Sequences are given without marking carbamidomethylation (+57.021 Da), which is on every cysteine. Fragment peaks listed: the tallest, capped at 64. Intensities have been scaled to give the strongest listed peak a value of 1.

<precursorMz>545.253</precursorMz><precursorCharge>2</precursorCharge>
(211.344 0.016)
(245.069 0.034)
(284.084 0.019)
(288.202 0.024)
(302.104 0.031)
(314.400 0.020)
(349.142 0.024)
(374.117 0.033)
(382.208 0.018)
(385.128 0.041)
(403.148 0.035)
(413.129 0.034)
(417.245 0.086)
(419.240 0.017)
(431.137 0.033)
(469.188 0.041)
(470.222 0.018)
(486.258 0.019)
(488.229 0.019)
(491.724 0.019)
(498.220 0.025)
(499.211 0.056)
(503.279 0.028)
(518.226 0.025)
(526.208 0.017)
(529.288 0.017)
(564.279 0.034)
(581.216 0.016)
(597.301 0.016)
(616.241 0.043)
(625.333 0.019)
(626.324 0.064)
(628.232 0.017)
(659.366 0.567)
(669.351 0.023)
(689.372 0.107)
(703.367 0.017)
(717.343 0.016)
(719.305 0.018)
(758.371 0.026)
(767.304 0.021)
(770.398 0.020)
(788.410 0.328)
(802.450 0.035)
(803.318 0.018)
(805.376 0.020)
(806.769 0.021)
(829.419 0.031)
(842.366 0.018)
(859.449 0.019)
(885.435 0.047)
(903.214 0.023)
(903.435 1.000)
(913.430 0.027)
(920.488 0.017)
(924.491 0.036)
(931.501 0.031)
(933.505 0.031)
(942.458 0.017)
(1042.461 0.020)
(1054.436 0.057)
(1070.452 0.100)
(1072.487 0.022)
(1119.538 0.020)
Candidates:
1) GEDELEELR, 99%
Mods: none
Molecular formula: C44H72N12O20
Intensity explained: 59%
Cleavages seen: 5 of 8
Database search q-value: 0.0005
Protein: M protein repeat protein (PDIGIT_LOCUS5350, A0A9W4XHY7)
Taxon: Periconia digitata
Fragment ions: y2+ 288.20 | y3+ 417.25 | y5+ 659.37 | y6+ 788.41 | y7+ 903.44 | b4+ 431.14 | y6-H2O+ 770.40 | y7-H2O+ 885.44 | b3-H2O+ 284.08 | b4-H2O+ 413.13 | b5-H2O+ 526.21 | internal EDE 374.12

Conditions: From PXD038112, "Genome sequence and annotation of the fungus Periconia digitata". Derived from Periconia digitata. Proteolytic enzyme: trypsin. Run on timsTOF Pro.